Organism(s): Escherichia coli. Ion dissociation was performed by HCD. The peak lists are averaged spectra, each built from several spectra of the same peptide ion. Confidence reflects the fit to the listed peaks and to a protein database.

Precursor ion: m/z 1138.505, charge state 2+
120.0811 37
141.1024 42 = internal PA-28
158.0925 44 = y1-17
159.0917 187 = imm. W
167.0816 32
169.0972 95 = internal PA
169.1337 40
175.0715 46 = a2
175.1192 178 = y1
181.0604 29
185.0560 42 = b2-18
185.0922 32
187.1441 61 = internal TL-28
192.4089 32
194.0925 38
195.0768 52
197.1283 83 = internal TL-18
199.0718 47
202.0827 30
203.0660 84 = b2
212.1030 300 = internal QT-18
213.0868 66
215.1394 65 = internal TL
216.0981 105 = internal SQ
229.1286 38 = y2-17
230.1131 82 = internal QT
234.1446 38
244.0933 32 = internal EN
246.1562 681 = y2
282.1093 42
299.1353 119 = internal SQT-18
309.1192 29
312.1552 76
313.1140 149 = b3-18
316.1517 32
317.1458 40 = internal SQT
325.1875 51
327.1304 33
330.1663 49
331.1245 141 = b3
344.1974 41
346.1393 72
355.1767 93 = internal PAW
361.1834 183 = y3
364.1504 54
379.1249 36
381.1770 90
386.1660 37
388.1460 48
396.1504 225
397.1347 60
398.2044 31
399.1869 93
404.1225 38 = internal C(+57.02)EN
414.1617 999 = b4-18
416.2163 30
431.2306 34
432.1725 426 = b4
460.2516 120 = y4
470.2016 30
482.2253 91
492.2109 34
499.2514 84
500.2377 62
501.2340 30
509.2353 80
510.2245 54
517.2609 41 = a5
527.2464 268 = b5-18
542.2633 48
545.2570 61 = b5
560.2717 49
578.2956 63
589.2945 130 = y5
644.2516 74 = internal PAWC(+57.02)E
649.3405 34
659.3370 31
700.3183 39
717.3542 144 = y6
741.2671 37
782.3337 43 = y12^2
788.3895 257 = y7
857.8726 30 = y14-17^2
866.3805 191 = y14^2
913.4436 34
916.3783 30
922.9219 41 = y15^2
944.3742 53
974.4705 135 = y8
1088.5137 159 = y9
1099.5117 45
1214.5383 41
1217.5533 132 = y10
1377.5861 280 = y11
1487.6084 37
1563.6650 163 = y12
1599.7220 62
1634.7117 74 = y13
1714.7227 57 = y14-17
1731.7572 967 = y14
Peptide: DSQTLPAWC(+57.02)ENWAQEVDAR
Reliability: 0.99
Formula: C97H142N28O34S
Calculated monoisotopic mass: 2274.9964 Da
Intensity explained: 74%
Bonds covered: 17 of 18
Residues the ladder does not order: D1-S2